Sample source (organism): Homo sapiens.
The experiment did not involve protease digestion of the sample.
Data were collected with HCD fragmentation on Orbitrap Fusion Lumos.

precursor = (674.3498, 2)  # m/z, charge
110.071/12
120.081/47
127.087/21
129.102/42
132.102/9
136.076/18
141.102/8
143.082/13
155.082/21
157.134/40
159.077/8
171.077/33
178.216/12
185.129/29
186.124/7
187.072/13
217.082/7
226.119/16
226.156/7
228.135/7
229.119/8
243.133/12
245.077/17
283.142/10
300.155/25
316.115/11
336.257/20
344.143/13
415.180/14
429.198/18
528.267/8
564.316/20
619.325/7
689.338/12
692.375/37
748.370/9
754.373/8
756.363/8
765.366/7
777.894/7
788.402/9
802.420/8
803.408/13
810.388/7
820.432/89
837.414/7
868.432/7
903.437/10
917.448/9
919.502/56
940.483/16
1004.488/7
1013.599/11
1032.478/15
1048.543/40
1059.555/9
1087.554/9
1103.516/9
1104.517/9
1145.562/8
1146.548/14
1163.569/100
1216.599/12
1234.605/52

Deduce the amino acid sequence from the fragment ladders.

Precursor: m/z 674.3498; charge: 2+; neutral mass: 1346.685 Da.

With water plus a proton (19.018) as the starting point, the y ladder from the C-terminus reads:
y1 132.102: +113.084 = L/I
y 564.316: +432.214 = an unread stretch
y 692.375: +128.059 = Q
y 820.432: +128.057 = Q
y 919.502: +99.070 = V
y 1048.543: +129.041 = E
y 1163.569: +115.026 = D
y 1234.605: +71.036 = A
Difference between MH+ and the last y ion: 113.09 = L/I

b ladder, starting at 1.007 for a proton, read from the N-terminus:
b2 185.129: +184.122 = a gap (could be A + L/I, in either order)
b3 300.155: +115.026 = D
b4 429.198: +129.043 = E
b5 528.267: +99.069 = V
b 940.483: +412.216 = an unread stretch
b 1087.554: +147.071 = F
b 1216.599: +129.045 = E
Step from the final b ion to the whole peptide (MH+ - H2O): 113.08 = L/I

Across the two ladders, b 940.483 to the complement of y 564.316: 156.10 = R

Peptide match IADEVQQRFEL; calc. mass 1346.683 Da. Telling L from I takes more than these masses.

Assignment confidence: 99%
Annotated peaks: 132.102 -> y1, 564.316 -> y4, 692.375 -> y5, 820.432 -> y6, 919.502 -> y7, 1048.543 -> y8, 1163.569 -> y9, 1234.605 -> y10, 185.129 -> b2, 300.155 -> b3, 429.198 -> b4, 528.267 -> b5, 940.483 -> b8, 1087.554 -> b9, 1216.599 -> b10, 243.133 -> y2-H2O, 802.420 -> y6-H2O, 803.408 -> y6-NH3, 1145.562 -> y9-H2O, 1146.548 -> y9-NH3, 157.134 -> a2, 1059.555 -> a9, 159.077 -> int(AD-CO), 187.072 -> int(AD), 217.082 -> int(DE-CO), 228.135 -> int(VQ), 229.119 -> int(EV), 245.077 -> int(DE), 316.115 -> int(ADE), 344.143 -> int(DEV), 415.180 -> int(ADEV), 120.081 -> imm(F)